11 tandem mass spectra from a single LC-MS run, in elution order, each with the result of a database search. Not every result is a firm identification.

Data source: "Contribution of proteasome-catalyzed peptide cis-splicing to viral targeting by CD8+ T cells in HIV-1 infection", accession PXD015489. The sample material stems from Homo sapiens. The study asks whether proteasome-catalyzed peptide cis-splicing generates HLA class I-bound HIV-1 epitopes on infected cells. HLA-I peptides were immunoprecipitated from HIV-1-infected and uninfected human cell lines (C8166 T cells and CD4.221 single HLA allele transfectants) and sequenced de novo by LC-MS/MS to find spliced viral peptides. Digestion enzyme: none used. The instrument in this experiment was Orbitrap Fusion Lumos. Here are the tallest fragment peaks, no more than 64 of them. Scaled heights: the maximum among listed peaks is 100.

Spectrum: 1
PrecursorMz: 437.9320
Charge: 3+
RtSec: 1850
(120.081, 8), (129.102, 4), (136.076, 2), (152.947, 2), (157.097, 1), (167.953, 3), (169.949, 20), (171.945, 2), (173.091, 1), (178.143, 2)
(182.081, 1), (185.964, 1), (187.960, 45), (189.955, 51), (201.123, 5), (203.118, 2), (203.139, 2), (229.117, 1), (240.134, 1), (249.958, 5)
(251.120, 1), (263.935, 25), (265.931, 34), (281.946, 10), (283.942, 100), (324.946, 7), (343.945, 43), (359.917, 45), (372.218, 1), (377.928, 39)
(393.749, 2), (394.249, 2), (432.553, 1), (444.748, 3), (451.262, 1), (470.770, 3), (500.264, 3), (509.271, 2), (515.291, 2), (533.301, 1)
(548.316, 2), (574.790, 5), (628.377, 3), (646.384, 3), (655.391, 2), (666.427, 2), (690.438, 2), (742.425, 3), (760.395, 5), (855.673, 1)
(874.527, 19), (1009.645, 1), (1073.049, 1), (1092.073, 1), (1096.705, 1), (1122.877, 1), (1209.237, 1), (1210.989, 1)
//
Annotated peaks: -
Likeliest peptide: unknown

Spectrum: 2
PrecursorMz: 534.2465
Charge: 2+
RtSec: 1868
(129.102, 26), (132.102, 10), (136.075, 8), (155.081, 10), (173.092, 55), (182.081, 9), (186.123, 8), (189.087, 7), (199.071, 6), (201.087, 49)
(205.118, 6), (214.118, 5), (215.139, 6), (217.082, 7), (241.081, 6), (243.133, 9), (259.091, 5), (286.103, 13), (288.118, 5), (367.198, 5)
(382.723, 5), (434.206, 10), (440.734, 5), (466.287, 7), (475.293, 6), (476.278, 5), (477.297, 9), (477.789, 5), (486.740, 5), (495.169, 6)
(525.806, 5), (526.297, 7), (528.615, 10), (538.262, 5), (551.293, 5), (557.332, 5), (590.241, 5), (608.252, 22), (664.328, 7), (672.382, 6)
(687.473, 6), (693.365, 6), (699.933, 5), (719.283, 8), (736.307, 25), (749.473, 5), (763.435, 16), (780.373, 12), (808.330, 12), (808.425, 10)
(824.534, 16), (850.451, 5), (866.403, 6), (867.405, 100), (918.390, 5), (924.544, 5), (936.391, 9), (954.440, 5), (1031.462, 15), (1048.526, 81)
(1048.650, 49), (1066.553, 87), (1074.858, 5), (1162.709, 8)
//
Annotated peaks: -
Likeliest peptide: unknown

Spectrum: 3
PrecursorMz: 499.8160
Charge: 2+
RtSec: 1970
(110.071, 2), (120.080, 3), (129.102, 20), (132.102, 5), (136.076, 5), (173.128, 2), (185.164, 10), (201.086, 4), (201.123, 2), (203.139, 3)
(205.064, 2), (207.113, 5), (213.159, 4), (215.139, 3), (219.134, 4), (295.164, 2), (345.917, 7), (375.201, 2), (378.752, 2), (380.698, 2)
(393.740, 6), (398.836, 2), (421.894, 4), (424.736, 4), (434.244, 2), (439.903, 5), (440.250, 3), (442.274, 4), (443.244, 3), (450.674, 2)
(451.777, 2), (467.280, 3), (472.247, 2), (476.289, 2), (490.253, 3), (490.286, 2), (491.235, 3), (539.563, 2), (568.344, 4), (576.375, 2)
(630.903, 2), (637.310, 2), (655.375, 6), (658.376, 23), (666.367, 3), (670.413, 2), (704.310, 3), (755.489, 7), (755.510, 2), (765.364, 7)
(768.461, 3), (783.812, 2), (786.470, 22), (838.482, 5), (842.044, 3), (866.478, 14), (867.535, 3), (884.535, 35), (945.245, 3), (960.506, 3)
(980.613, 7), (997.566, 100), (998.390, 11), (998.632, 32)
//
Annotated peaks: -
Likeliest peptide: no reliable match

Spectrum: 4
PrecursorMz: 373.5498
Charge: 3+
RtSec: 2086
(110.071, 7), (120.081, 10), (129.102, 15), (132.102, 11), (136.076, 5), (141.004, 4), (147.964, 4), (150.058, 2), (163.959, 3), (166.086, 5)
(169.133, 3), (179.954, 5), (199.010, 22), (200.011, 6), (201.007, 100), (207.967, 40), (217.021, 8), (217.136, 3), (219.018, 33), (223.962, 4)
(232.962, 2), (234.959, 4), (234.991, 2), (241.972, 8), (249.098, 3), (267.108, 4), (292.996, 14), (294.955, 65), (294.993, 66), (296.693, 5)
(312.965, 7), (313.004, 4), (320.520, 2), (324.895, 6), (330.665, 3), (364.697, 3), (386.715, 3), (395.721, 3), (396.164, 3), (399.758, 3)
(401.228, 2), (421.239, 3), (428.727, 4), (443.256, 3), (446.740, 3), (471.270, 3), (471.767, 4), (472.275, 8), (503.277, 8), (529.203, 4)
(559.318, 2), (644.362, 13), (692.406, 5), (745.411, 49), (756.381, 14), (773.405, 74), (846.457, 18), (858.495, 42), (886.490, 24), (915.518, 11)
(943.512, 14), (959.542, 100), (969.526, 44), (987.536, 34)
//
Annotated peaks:
| m/z | ion |
|---|---|
| 132.102 | y1 |
| 217.136 | a2 |
| 401.228 | b3 |
| 503.277 | y8++ |
| 644.362 | b5 |
| 745.411 | a6 |
| 756.381 | b6-NH3 |
| 773.405 | b6 |
| 858.495 | a7 |
| 886.490 | b7 |
| 959.542 | a8 |
| 969.526 | b8-H2O |
| 987.536 | b8 |
Likeliest peptide: LMRSREITL - 0.90

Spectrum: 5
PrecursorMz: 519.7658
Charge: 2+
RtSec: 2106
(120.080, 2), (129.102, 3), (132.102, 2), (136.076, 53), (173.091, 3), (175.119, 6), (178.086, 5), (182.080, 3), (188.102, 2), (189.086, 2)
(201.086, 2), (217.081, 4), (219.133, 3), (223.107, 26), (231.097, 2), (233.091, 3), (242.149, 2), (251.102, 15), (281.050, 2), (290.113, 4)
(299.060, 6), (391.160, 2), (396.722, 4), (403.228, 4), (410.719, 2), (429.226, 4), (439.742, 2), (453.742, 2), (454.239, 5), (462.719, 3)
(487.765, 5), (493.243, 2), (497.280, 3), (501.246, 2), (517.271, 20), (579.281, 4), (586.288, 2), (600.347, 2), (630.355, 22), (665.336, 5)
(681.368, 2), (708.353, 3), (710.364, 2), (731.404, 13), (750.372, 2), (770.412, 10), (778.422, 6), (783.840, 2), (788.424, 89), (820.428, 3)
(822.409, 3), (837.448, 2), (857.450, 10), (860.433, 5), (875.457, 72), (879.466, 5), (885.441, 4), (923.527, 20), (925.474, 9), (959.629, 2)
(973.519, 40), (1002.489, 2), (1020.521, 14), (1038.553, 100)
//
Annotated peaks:
| m/z | ion |
|---|---|
| 136.076 | Y immonium |
| 175.119 | y1 |
| 223.107 | a2 |
| 233.091 | b2-H2O |
| 251.102 | b2 |
| 290.113 | b3-H2O |
| 391.160 | b4-H2O |
| 403.228 | y3 |
| 429.226 | y8-H2O++ |
| 517.271 | y4 |
| 630.355 | y5 |
| 731.404 | y6 |
| 770.412 | y7-H2O |
| 788.424 | y7 |
| 857.450 | y8-H2O |
| 875.457 | y8 |
Likeliest peptide: YSGTLNLDR - 0.99

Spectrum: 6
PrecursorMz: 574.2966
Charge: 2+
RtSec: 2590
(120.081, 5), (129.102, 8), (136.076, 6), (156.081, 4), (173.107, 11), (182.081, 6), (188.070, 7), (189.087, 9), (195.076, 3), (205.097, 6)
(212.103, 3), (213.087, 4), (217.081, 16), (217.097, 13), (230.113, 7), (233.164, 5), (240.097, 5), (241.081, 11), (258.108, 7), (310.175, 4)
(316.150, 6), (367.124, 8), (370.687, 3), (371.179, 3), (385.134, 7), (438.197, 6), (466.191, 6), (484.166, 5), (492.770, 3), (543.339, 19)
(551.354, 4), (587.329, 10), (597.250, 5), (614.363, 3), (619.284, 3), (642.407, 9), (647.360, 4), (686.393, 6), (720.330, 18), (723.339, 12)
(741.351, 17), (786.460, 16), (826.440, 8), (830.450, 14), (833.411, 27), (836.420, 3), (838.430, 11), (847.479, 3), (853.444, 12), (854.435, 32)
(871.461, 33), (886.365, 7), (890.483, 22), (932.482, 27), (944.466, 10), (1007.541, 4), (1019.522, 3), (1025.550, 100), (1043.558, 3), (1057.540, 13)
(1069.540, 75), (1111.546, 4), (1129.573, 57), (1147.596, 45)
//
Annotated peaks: -
Likeliest peptide: unknown

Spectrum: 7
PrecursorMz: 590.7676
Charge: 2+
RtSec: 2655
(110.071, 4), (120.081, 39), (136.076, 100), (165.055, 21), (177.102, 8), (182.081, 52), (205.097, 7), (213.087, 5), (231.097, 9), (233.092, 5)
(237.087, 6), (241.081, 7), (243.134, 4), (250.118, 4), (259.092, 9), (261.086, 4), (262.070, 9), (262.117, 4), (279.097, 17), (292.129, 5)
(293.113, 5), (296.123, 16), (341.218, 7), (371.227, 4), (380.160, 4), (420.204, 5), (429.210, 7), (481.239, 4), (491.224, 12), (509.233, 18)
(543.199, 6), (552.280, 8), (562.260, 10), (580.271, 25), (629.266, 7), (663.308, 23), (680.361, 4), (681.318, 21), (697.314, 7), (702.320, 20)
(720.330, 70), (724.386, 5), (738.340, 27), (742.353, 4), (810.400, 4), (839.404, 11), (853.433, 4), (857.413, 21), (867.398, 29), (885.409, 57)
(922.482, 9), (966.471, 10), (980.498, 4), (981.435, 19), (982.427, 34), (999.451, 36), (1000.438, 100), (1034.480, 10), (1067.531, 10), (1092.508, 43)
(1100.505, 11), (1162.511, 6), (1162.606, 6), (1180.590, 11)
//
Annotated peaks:
| m/z | ion |
|---|---|
| 110.071 | H immonium |
| 120.081 | F immonium |
| 136.076 | Y immonium |
| 177.102 | internal GF-CO |
| 182.081 | y1 |
| 205.097 | internal GF |
| 231.097 | a2 |
| 241.081 | b2-H2O |
| 243.134 | internal EI |
| 259.092 | b2 |
| 262.117 | internal FN |
| 279.097 | y2-NH3 |
| 296.123 | y2 |
| 481.239 | a4 |
| 491.224 | b4-H2O |
| 509.233 | b4 |
| 552.280 | a5 |
| 562.260 | b5-H2O |
| 580.271 | b5 |
| 663.308 | b6-H2O |
| 681.318 | b6 |
| 720.330 | b7-H2O |
| 738.340 | b7 |
| 857.413 | a8 |
| 867.398 | b8-H2O |
| 885.409 | b8 |
| 981.435 | b9-H2O |
| 982.427 | b9-NH3 |
| 999.451 | b9 |
Likeliest peptide: EEIHATGFNY - 0.99

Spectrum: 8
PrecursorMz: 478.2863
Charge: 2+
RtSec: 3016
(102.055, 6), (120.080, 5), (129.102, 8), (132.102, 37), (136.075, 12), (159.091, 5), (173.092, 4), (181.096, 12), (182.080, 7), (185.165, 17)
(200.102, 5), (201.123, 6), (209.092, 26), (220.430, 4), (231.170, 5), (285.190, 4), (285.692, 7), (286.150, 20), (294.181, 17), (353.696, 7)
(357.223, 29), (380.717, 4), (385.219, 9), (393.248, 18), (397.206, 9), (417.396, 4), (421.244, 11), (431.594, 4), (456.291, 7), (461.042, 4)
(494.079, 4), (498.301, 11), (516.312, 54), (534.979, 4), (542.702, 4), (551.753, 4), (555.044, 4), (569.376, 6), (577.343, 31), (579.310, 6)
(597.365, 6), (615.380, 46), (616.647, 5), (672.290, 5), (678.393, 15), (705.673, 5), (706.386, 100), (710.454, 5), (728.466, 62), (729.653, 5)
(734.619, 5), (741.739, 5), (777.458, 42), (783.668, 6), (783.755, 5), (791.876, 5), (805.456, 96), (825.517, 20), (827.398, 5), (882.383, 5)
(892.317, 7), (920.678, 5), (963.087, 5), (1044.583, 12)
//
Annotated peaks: -
Likeliest peptide: not identified

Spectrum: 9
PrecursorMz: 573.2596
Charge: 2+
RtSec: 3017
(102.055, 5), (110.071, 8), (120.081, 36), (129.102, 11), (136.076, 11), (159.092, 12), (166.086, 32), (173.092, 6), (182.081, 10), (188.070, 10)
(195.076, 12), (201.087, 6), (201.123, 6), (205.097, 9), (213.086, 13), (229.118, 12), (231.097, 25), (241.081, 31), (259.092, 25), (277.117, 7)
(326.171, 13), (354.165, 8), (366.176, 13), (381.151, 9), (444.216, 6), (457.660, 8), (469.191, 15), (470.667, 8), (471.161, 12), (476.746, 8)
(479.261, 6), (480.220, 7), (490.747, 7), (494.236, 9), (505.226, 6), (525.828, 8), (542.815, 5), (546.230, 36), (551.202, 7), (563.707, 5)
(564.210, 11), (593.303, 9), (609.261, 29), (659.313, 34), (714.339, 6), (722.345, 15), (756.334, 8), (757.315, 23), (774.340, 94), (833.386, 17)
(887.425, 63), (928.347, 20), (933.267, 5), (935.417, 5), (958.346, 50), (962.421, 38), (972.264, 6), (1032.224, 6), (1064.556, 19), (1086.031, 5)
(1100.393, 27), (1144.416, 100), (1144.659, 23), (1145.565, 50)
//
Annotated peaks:
| m/z | ion |
|---|---|
| 102.055 | a1 |
| 110.071 | H immonium |
| 120.081 | F immonium |
| 166.086 | y1 |
| 201.123 | internal ID-CO |
| 229.118 | internal ID |
| 231.097 | a2 |
| 241.081 | b2-H2O |
| 259.092 | b2 |
| 277.117 | y2-H2O |
| 354.165 | b3-H2O |
| 366.176 | internal DIH |
| 381.151 | internal HNE |
| 444.216 | y7++ |
| 469.191 | b4-H2O |
| 479.261 | internal IDIH |
| 480.220 | internal DIHN |
| 494.236 | internal IHNE |
| 546.230 | y4 |
| 659.313 | y5 |
| 756.334 | y6-H2O |
| 757.315 | y6-NH3 |
| 774.340 | y6 |
| 887.425 | y7 |
| 962.421 | b8-H2O |
Likeliest peptide: EEIDIHNEF - 0.95

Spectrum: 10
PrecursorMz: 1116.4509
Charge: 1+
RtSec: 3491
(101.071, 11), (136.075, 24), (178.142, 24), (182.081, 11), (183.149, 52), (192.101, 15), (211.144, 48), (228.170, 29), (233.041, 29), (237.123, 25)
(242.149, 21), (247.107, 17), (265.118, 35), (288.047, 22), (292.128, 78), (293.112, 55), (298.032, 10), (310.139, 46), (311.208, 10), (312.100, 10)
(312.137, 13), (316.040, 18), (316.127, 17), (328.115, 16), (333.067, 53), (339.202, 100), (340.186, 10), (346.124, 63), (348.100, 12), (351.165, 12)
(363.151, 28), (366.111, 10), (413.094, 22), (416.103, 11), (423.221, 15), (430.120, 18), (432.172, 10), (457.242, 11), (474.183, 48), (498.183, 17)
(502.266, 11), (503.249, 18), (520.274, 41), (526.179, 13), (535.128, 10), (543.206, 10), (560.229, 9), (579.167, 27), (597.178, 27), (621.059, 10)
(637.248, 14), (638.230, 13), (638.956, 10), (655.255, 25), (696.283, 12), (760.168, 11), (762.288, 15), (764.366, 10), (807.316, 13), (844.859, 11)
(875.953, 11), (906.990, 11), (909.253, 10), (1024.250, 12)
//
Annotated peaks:
| m/z | ion |
|---|---|
| 101.071 | Q immonium |
| 136.075 | Y immonium |
| 182.081 | y1 |
| 183.149 | a2 |
| 211.144 | b2 |
| 292.128 | y2-H2O |
| 310.139 | y2 |
| 311.208 | a3 |
| 339.202 | b3 |
| 366.111 | internal SM[Oxidation]M |
| 526.179 | y4-H2O |
| 807.316 | b7 |
Likeliest peptide: PIQSM[Oxidation]MCQY - 0.75

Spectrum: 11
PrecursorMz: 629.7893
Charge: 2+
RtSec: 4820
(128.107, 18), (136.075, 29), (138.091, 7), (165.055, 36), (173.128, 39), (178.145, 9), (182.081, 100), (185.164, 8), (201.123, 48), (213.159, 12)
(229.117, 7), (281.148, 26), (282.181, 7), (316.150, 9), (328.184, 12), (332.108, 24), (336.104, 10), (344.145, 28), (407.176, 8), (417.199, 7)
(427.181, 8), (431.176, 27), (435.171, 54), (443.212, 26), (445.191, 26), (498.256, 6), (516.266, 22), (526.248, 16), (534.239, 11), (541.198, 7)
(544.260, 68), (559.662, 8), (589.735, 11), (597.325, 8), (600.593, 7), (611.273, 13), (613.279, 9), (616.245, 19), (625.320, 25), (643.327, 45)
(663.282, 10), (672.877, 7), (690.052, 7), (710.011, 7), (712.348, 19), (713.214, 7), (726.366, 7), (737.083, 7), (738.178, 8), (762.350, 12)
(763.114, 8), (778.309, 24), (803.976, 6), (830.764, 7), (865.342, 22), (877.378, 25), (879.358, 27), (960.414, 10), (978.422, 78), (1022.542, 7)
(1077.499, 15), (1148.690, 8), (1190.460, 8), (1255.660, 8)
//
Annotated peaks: -
Likeliest peptide: no peptide assigned